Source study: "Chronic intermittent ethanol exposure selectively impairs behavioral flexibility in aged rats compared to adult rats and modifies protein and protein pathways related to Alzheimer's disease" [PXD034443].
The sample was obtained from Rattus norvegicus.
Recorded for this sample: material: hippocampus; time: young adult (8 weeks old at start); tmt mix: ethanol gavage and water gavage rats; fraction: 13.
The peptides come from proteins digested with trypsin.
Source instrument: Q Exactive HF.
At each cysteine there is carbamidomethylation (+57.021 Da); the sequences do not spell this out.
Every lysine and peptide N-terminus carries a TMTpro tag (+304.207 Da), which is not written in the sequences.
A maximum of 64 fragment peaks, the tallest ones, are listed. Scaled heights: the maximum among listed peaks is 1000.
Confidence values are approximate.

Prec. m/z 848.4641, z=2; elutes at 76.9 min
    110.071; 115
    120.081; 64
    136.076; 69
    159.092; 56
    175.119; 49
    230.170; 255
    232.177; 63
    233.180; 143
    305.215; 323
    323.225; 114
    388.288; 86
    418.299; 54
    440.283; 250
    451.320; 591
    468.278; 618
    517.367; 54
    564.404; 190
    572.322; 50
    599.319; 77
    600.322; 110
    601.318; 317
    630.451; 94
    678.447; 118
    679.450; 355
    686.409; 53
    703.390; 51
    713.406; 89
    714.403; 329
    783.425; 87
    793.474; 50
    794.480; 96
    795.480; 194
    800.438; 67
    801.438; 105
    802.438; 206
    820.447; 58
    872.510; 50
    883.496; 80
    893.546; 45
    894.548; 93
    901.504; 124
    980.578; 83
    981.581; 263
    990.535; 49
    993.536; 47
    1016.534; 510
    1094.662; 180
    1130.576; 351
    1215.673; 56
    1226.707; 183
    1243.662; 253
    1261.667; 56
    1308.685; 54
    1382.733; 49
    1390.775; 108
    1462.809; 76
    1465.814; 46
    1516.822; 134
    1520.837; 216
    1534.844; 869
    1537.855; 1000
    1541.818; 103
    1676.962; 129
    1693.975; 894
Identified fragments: 175.119 is y1 +R, 703.390 is y6, 990.535 is y9 +SSL, 993.536 is b6, 1130.576 is b8-NH3, 120.081 is imm. F, 305.215 is intact tag
Call: CQLSSLPGNIFR (confidence 0.90)
Calculated monoisotopic mass: 1694.9099 Da; Cleavages seen: 3 of 11; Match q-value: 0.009; Precursor neutral mass: 1694.914 Da